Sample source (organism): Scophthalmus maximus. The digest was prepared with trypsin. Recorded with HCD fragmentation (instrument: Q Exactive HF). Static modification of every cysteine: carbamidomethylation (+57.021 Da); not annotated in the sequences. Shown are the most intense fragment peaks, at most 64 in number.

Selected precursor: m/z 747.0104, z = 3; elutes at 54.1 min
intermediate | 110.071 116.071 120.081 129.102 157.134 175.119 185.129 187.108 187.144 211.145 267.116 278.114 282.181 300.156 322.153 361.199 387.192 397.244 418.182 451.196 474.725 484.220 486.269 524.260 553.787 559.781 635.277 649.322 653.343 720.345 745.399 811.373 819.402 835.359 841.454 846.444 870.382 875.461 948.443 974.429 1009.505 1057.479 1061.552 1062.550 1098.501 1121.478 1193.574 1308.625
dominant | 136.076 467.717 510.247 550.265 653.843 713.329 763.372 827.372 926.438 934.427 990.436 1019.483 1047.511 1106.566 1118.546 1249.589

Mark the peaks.
136.076 immonium Y
1118.546 b11
827.372 y6
990.436 y7
934.427 b9
713.329 y5
763.372 y6-CH4SO
550.265 y4
1249.589 b12
926.438 y7-CH4SO
467.717 b9++
1047.511 b10
157.134 internal AI-CO
451.196 y3
524.260 b10++
1121.478 y8
185.129 internal AI
559.781 b11++
1057.479 y8-CH4SO
175.119 y1
300.156 internal IAD
486.269 y4-CH4SO
278.114 internal YN
819.402 b8
635.277 b6
322.153 y2
110.071 immonium H

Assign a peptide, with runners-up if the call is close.
VPDDHAIADLAMYNYVEM[Oxidation]R - 99%